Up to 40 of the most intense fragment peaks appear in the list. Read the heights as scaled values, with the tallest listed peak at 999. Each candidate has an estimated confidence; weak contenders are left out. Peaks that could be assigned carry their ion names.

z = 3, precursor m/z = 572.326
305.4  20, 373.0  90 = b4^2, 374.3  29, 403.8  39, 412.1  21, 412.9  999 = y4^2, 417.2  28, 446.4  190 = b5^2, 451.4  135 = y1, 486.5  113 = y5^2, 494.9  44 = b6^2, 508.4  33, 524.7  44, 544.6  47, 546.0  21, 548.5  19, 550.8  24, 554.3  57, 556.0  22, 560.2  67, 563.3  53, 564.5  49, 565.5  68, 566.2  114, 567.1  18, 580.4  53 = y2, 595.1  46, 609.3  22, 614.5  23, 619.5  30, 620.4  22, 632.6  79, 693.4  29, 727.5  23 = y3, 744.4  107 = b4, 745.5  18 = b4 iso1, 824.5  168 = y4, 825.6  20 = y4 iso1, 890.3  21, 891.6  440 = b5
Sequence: [TMTpro]-DPNLFPFEK[TMTpro], confident
Molecular formula: C69[13C]14H125N13[15N]4O21; Intensity explained: 70%; Bonds covered: 5 of 8; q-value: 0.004; Neutral mass: 1713.956 Da

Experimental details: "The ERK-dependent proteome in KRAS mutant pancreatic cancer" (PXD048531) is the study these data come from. Organism: Homo sapiens. The study maps ERK-dependent protein and phosphosite changes in KRAS mutant pancreatic cancer cell lines treated with the selective ERK1/2 inhibitor SCH772984 or DMSO for 1 and 24 h. Each cell line forms one TMTpro 16-plex set (quadruplicates per condition and time), fractionated by high-pH reversed phase and analysed for global proteome and Fe-NTA/TiO2-enriched phosphoproteome. Experimental condition: material: cultured cells; health: pancreatic ductal adenocarcinoma (KRAS mutant); extract: total peptides (global proteome); multiplexed conditions: SCH772984 1 uM vs vehicle (DMSO), 1 h and 24 h; fraction: 8. Digestion: trypsin. How were the spectra acquired? On Orbitrap Fusion Lumos, using CID. Fragment masses are of low resolution, good to about 0.5 m/z.